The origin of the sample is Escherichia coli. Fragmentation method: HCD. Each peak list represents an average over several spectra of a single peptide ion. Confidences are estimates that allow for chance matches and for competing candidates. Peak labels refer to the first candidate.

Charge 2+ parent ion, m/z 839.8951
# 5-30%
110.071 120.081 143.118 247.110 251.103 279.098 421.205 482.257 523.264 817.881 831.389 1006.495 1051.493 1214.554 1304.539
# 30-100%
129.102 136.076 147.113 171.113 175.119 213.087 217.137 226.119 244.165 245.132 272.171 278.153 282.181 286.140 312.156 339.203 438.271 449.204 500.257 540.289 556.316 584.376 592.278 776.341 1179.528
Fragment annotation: 110.071: immonium H, 175.119: y1, 217.137: a2, 245.132: b2, 449.204: int(LPD(+21.98)T), 500.257: y4, 592.278: b5, 831.389: p-NH3^2+, 1179.528: b12, 1304.539: y13-NH3
Proposed peptides:
1) MLLPDTVGTGGDSHTR, carrying a sodium ion in place of a proton (+21.982 Da) at an undetermined site - 0.90
Source protein: Aconitate hydratase B (acnB, P36683)